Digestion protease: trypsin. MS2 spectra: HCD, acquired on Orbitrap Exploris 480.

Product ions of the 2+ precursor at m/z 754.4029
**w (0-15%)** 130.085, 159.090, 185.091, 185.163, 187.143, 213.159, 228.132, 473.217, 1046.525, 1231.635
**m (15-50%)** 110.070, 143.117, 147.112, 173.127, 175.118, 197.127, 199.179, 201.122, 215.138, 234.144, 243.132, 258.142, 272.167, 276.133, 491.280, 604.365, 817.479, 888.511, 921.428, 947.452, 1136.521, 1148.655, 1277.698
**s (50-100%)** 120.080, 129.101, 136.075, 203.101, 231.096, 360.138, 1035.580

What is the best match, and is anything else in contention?
TEEIFANVIKESK
Reliability: 99%

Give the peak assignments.
y1 (147.112); y2 (234.144); y4 (491.280); y5 (604.365); y7 (817.479); y8 (888.511); y9 (1035.580); y10 (1148.655); y11 (1277.698); b2 (231.096); b3 (360.138); b4 (473.217); y1-18 (129.101); y1-17 (130.085); a2 (203.101); VI-28 internal (185.163); VI internal (213.159); EI-28 internal (215.138); EI internal (243.132); KE internal (258.142); imm F (120.080)